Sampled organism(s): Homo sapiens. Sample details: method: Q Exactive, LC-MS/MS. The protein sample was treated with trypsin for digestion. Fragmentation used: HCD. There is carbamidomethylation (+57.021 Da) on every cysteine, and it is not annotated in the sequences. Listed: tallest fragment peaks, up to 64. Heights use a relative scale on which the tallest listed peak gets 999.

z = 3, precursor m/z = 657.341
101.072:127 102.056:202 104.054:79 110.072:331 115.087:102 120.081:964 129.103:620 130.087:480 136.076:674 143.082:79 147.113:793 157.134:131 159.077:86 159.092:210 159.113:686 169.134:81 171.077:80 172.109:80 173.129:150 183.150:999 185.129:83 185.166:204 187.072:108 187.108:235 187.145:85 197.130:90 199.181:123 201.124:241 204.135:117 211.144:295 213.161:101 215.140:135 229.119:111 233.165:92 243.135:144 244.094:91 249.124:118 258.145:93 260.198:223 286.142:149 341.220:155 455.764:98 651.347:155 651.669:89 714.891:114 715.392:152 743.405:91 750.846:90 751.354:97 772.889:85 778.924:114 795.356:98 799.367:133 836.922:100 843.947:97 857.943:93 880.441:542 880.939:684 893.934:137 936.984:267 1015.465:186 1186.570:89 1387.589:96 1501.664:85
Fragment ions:
147.113 → y1
260.198 → y2
187.145 → y3^2
714.891 → y11^2
836.922 → y13^2
880.441 → y14^2
936.984 → y15^2
211.144 → b2
799.367 → b13^2
129.103 → y1-H2O
130.087 → y1-NH3
183.150 → a2
651.347 → precursor-H2O^3
651.669 → precursor-NH3^3
173.129 → int LS-CO
201.124 → int LS
229.119 → int DL
244.094 → int DQ
101.072 → immonium Q
102.056 → immonium E
120.081 → immonium F
136.076 → immonium Y
715.392 → y11^2 iso1
880.939 → y14^2 iso1
Rank 1: PLSEDQARFYFQDLIK
Estimated confidence: 90%
Calculated mass: 1968.9945 Da; Bonds covered: 7 of 15; Organism: Homo sapiens; Observed mass: 1969.001 Da